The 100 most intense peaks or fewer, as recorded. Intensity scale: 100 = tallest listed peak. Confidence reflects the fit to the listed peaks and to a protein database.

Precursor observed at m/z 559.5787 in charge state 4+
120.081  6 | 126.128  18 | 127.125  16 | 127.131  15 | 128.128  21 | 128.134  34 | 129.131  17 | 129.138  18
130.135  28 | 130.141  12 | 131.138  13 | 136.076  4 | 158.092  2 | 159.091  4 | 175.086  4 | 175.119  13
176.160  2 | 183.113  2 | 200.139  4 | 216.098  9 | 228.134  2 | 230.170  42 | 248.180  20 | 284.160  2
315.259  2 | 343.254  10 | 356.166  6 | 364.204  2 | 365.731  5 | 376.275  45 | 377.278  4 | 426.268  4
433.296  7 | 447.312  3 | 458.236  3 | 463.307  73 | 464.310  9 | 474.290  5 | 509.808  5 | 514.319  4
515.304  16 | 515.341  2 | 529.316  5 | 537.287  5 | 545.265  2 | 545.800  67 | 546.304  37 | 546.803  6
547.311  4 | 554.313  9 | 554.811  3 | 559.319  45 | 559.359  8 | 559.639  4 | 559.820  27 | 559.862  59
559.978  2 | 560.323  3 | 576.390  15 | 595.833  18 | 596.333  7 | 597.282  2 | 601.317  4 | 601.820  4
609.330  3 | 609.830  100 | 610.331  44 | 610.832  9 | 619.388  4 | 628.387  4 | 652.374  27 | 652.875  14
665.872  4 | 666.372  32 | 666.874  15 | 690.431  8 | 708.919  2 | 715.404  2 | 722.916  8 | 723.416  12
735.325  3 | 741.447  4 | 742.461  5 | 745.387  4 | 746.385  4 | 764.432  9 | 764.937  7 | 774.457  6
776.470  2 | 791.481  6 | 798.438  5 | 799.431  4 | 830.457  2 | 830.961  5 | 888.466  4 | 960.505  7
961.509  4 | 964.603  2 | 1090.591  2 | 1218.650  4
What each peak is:
376.28 y1
463.31 y2
576.39 y3
690.43 y4
791.48 y5
343.25 b1
1090.59 b7
545.80 b7²⁺
364.20 b7³⁺
1218.65 b8
609.83 b8²⁺
666.37 b9²⁺
722.92 b10²⁺
830.46 b12²⁺
774.46 y5-NH3
619.39 b3-NH3
537.29 b7-NH3²⁺
601.32 b8-NH3²⁺
764.43 b11-H2O²⁺
315.26 a1
200.14 NL-CO internal
216.10 TN internal
228.13 NL internal
230.17 intact tag
126.13 tag reporter
127.13 tag reporter
127.13 tag reporter
128.13 tag reporter
128.13 tag reporter
129.13 tag reporter
129.14 tag reporter
130.14 tag reporter
130.14 tag reporter
131.14 tag reporter
377.28 y1 isotope
464.31 y2 isotope
546.30 b7²⁺ isotope
546.80 b7²⁺ 2nd isotope
601.82 b8-NH3²⁺ isotope
610.33 b8²⁺ isotope
610.83 b8²⁺ 2nd isotope
666.87 b9²⁺ isotope
723.42 b10²⁺ isotope
764.94 b11-H2O²⁺ isotope
Putative peptide: [TMT6plex]-LHRPNQDQILTNLSK[TMT6plex]
Posterior probability: 99%
Modified residues: a TMT 6/10/11-plex tag on the N-terminus and a TMT 6/10/11-plex tag on K15
Chemical formula: C92[13C]8H169N27[15N]2O28
Precursor mass error: -2.0 ppm
Backbone bonds with an ion: 9 of 14
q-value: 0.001
Protein: Procollagen C-endopeptidase enhancer 1 (PCOLCE, Q15113)
Location: 420-434
Precursor neutral mass: 2234.286 Da
Peptide ends: one end was not made by the enzyme
Residues the ladder does not order: H2-D7

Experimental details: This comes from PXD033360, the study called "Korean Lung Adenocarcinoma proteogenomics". Sampled organism(s): Homo sapiens. Conditions of this sample: material: lung tissue; clinical group: never-smoker lung adenocarcinoma without EGFR or ALK alteration; extract: tryptic peptides, high-pH reversed-phase fraction, global proteome; fraction: 10. Digest: trypsin. The measurements used Q Exactive as the mass spectrometer and HCD for fragmentation.